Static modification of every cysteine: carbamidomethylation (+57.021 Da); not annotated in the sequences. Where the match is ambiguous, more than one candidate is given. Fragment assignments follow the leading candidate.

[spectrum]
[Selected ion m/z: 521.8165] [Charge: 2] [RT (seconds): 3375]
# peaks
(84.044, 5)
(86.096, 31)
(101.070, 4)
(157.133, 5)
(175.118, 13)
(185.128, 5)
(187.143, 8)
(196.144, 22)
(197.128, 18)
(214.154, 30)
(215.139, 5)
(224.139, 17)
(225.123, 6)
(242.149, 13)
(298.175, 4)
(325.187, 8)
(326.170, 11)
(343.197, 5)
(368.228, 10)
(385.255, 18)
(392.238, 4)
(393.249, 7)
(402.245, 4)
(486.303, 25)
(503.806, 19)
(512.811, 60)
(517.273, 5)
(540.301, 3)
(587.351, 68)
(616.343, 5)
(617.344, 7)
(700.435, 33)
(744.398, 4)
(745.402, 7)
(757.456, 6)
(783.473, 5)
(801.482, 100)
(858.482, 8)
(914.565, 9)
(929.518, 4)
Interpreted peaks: y1 (175.12); y3 (385.26); y4 (486.30); y5 (587.35); y6 (700.44); y7 (801.48); y8 (914.57); b2 (242.15); b3 (343.20); y3-NH3 (368.23); y7-H2O (783.47); y7-H2O²⁺ (392.24); b2-H2O (224.14); b2-NH3 (225.12); b3-H2O (325.19); b3-NH3 (326.17); b5-NH3 (540.30); a1 (101.07); a2 (214.15); precursor-H2O²⁺ (512.81); internal-LT-CO (187.14); internal-LT-H2O (197.13); internal-LT (215.14); imm(Q-NH3) (84.04); imm(L/I) (86.10)
Likeliest peptide: QLTLTTPIR
Reliability: almost certain
Also possible: n/a
Formula: C46H83N13O14
Calculated monoisotopic mass: 1041.6182 Da
Share of listed intensity explained: 82%
Backbone bonds with an ion: 7 of 8
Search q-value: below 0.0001
From protein: RNA cytidine acetyltransferase (TGME49_218610, S8EUM7)
Position in protein: 526-534
Precursor neutral mass: 1041.618 Da
Order taken from the database: P7-I8

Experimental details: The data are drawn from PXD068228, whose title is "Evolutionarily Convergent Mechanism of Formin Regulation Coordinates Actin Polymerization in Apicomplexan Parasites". Species sampled: Toxoplasma gondii ME49. Sample details: strain: ME49; extract: in-gel tryptic digest. Proteins were digested with trypsin. Instrument of acquisition: Orbitrap Eclipse.